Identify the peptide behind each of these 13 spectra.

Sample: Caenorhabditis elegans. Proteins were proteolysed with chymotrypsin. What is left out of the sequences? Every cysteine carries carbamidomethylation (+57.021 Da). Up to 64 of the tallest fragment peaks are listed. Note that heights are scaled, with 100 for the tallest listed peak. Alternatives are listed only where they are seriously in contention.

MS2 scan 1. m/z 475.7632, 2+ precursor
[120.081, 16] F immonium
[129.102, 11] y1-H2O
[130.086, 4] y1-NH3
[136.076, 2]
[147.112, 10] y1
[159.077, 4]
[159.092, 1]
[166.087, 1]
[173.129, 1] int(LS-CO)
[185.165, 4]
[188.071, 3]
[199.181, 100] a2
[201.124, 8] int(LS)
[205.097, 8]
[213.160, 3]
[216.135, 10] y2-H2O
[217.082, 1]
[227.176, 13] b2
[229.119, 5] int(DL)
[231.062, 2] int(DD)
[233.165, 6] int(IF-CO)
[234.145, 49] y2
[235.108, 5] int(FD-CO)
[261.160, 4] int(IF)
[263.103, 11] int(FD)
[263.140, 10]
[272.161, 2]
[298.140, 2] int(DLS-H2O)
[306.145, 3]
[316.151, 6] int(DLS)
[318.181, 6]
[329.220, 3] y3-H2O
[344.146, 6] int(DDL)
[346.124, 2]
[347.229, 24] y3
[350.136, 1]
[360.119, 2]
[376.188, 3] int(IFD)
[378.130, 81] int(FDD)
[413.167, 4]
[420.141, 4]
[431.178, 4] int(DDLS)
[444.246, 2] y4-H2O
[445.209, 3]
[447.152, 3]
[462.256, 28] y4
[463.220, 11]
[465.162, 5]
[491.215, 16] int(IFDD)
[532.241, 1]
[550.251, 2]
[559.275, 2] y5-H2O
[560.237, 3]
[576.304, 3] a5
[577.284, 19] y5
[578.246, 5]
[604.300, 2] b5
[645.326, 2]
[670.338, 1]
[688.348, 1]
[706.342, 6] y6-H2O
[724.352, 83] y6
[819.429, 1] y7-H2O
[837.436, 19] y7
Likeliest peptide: IIFDDLSK [99%]

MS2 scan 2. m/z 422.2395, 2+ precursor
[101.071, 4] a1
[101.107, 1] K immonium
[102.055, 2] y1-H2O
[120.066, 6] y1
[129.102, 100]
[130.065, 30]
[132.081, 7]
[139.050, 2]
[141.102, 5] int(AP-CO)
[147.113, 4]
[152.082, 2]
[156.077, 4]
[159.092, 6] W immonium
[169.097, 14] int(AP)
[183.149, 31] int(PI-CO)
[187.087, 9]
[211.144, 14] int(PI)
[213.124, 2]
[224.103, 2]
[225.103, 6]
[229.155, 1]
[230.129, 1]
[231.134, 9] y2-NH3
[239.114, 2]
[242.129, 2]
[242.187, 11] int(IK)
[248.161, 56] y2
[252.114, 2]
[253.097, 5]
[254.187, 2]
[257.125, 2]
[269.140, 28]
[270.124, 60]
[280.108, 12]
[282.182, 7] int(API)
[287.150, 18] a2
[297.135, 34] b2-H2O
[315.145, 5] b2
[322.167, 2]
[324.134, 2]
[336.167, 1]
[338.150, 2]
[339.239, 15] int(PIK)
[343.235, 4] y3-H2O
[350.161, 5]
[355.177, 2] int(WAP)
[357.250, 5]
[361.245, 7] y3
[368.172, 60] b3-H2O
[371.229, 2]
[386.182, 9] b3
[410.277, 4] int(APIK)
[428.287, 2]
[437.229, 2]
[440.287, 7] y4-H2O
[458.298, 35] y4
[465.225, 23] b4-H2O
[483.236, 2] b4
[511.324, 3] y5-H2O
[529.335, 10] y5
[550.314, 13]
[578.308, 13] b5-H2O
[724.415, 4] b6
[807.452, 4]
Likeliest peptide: QWAPIKT [99%]

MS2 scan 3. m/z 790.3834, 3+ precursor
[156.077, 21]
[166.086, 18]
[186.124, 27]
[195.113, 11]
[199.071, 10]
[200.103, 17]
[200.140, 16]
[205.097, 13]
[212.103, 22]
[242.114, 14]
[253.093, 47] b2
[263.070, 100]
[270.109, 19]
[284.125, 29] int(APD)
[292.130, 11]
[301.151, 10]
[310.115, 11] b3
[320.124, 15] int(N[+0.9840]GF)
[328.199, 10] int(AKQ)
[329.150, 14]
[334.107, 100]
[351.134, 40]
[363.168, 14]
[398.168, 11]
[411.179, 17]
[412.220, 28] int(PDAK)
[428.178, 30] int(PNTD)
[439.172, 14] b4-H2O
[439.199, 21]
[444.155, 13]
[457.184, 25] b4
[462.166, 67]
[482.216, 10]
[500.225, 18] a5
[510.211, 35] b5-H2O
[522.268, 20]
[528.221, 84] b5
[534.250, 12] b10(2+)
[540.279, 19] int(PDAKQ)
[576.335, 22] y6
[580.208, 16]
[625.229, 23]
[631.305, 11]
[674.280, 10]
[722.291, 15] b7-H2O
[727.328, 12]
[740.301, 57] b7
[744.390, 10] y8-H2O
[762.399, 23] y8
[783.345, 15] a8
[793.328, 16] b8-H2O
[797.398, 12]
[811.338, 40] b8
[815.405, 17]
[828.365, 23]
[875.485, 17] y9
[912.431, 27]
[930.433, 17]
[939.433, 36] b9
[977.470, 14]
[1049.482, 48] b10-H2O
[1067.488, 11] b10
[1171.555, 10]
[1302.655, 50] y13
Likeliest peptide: HN[+0.9840]GFAPDAKQPNTDLGEGKTSAL [95%]

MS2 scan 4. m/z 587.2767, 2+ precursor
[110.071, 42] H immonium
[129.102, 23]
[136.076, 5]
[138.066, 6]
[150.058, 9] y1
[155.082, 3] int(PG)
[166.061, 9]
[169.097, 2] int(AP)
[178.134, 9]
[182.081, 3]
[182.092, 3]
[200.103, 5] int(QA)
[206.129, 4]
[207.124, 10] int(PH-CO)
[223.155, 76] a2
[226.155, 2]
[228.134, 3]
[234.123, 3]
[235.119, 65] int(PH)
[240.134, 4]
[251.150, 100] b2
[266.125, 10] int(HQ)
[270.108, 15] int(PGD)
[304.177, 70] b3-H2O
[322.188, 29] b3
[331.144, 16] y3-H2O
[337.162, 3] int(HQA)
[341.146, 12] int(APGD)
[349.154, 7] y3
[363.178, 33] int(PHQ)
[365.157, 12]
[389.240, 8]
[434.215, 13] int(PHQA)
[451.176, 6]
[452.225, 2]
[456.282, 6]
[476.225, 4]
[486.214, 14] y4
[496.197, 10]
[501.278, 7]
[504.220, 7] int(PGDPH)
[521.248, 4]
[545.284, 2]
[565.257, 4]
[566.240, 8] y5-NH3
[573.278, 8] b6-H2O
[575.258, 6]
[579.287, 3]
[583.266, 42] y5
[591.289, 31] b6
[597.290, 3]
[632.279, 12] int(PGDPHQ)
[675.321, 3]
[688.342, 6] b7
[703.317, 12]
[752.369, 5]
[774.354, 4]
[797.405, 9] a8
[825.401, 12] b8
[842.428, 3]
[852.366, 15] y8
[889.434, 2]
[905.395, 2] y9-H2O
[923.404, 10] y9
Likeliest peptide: HLAPGDPHQAM [99%]

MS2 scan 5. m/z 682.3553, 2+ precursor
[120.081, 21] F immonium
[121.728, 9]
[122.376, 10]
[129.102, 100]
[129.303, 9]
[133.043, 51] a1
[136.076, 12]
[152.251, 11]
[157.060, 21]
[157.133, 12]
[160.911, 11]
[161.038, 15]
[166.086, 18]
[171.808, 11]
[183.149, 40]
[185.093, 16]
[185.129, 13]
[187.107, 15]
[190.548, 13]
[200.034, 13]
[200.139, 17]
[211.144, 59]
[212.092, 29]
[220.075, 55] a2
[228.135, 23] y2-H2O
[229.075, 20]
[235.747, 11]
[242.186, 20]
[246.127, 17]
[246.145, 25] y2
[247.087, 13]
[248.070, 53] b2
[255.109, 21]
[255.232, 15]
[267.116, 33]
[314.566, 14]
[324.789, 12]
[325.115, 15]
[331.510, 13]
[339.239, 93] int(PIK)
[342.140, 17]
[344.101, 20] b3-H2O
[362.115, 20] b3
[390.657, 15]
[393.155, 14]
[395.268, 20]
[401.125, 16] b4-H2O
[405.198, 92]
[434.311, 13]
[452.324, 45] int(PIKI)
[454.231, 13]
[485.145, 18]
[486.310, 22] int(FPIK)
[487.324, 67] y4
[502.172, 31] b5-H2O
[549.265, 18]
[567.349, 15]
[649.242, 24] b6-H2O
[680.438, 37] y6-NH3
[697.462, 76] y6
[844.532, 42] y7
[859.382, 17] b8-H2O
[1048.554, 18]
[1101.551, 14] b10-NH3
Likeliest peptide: CSNGTFPIKINL [99%]

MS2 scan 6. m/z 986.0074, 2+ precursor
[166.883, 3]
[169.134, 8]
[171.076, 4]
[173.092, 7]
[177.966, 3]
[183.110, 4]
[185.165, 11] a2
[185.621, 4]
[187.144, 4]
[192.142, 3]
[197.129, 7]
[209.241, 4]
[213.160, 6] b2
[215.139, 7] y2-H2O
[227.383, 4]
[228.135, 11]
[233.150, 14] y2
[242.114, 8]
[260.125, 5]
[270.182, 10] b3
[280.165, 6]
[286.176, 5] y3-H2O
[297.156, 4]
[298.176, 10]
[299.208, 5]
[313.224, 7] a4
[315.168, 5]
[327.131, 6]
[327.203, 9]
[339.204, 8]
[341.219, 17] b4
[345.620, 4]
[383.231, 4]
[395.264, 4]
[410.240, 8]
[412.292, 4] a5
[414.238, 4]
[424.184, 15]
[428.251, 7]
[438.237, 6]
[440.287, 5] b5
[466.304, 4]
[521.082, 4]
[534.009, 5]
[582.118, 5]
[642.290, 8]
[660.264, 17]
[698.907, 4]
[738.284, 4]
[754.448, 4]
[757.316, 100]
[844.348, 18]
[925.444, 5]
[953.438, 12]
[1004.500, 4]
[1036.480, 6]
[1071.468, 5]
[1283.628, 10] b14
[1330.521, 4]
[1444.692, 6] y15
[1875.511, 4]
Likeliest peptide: IVGAVSPPGGDFADPVTSATL [90%]

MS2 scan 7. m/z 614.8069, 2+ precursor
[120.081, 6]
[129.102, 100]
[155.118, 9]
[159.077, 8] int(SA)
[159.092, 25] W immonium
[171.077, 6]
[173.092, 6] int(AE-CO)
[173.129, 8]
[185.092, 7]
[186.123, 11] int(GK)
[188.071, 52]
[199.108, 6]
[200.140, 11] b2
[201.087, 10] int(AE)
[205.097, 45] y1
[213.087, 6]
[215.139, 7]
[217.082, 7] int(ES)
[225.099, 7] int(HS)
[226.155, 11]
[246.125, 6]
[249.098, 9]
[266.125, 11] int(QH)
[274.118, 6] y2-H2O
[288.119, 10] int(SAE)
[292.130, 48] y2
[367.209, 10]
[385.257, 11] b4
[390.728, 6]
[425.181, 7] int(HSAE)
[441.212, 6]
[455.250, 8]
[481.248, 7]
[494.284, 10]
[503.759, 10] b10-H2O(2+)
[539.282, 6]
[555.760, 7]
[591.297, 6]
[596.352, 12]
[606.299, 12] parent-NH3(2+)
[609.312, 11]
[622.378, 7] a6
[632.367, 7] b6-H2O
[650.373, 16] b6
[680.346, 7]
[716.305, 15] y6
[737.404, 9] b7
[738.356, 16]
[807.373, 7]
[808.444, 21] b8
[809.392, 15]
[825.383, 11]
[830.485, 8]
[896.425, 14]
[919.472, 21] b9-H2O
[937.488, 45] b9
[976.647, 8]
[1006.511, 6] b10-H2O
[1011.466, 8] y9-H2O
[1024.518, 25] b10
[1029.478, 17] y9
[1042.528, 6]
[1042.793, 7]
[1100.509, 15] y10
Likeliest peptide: KAGKQHSAESW [99%]

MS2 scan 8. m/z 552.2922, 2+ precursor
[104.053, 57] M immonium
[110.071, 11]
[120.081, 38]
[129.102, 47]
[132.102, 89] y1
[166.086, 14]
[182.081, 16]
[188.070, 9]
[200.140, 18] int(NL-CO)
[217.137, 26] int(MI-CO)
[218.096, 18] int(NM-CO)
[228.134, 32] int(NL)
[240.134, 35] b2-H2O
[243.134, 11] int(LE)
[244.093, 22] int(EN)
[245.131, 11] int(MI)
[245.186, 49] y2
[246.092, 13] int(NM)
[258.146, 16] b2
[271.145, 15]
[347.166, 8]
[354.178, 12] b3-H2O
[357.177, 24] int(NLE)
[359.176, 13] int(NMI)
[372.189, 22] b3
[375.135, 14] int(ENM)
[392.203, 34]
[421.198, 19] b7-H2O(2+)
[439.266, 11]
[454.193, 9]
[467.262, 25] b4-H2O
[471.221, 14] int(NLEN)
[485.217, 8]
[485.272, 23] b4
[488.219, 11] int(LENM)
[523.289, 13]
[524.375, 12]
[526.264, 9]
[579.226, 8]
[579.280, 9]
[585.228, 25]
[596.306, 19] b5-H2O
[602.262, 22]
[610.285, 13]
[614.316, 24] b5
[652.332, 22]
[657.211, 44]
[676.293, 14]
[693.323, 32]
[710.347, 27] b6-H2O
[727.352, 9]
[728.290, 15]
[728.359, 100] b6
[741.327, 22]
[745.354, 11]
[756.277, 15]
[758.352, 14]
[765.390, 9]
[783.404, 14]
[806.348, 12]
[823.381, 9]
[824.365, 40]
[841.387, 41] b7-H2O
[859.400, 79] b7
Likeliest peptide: EKNLENMIL [99%]

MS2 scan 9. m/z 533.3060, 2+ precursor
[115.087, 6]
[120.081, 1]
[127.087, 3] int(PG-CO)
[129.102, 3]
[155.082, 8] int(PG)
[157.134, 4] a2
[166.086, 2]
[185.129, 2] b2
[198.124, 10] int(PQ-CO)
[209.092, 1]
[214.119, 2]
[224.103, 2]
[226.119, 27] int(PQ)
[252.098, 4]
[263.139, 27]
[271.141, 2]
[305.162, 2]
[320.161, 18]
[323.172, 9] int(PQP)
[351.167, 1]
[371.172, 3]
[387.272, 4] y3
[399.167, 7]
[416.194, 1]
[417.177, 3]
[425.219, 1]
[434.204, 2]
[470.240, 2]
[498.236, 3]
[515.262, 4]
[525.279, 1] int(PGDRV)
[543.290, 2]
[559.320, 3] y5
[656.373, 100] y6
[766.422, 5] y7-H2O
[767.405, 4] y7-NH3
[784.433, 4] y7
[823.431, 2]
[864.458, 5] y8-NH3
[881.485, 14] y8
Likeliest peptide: LAPQPGDRVL [99%]

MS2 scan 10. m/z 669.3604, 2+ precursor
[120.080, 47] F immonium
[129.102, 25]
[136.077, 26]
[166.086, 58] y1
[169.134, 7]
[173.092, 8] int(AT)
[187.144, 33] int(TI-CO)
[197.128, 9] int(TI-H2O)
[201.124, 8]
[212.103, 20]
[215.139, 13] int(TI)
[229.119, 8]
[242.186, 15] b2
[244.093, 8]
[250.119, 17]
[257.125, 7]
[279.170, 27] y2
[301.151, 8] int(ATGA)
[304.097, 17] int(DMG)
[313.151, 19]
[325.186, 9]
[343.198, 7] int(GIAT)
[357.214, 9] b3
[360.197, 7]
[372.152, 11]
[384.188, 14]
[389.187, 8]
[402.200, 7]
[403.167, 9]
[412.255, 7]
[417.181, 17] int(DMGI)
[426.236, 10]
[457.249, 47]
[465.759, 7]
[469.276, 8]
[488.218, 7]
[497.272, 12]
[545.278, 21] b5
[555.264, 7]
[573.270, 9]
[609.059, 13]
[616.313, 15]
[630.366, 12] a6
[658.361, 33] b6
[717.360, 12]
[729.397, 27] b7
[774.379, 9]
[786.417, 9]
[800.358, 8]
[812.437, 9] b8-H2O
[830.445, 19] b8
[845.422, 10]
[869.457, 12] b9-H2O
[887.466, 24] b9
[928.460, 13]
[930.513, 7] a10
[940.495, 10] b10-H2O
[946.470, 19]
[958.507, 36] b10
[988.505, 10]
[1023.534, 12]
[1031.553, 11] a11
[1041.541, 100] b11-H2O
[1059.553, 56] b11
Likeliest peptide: LKDMGIATGATIF [99%]

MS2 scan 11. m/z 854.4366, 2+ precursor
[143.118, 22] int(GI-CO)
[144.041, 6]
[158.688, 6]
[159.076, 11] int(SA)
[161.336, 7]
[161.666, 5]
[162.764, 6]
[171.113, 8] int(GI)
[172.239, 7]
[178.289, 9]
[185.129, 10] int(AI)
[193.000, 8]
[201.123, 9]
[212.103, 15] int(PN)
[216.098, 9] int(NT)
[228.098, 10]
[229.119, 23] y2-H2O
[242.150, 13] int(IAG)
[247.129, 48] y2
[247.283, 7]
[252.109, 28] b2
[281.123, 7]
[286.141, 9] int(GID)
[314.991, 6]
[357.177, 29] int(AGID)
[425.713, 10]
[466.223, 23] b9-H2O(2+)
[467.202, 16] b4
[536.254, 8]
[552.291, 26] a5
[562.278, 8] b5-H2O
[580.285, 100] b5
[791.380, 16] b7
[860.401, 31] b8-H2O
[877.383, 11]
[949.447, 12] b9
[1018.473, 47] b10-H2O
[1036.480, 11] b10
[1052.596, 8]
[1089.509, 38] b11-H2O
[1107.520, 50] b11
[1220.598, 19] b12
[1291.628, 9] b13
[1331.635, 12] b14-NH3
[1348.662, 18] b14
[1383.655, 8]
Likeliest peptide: HNTNLPNSASAIAGIDL [99%]

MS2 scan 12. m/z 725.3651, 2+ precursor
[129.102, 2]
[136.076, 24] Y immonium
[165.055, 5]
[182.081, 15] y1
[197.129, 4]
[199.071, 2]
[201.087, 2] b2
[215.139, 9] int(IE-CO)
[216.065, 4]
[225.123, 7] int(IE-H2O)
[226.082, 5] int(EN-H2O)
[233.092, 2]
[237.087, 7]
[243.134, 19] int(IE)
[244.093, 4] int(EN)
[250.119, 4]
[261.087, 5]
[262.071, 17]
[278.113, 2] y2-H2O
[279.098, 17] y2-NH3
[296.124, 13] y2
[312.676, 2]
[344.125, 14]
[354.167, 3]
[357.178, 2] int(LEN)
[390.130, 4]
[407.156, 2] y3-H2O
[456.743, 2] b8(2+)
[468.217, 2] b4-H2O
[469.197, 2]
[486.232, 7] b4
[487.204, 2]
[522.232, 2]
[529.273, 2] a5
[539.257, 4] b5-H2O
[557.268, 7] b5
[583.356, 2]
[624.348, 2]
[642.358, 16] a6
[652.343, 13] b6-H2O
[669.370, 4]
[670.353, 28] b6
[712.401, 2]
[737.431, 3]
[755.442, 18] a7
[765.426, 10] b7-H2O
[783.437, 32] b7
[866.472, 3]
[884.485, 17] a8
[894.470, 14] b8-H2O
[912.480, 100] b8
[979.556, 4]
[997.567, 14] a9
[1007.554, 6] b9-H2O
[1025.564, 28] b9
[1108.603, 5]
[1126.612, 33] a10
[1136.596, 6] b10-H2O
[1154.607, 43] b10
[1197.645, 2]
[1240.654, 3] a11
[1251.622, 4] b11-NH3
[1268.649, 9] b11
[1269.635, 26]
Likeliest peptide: EAERAIIELENY [99%]

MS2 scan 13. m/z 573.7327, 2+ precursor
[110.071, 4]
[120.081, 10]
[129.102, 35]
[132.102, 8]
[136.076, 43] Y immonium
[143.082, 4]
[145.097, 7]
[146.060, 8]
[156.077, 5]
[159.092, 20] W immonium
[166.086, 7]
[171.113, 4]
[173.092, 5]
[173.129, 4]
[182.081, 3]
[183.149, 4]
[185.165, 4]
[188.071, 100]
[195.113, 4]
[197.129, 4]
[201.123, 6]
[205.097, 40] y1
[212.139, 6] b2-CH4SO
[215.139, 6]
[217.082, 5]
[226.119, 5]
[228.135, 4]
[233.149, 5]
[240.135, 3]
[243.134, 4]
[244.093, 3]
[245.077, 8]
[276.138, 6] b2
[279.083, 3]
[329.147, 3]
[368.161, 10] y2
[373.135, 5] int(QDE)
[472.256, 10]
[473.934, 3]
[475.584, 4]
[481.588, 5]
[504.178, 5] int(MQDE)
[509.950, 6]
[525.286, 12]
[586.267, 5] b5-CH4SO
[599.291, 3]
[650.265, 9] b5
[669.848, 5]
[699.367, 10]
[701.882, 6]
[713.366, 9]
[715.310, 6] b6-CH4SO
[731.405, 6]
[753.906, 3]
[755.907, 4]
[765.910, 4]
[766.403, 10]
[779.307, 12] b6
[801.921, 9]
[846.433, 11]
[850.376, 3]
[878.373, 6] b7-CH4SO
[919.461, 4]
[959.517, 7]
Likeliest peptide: KM[+15.9949]MQDEYW [90%] or KMM[+15.9949]QDEYW [10%]
Same sequence; the site is what is uncertain.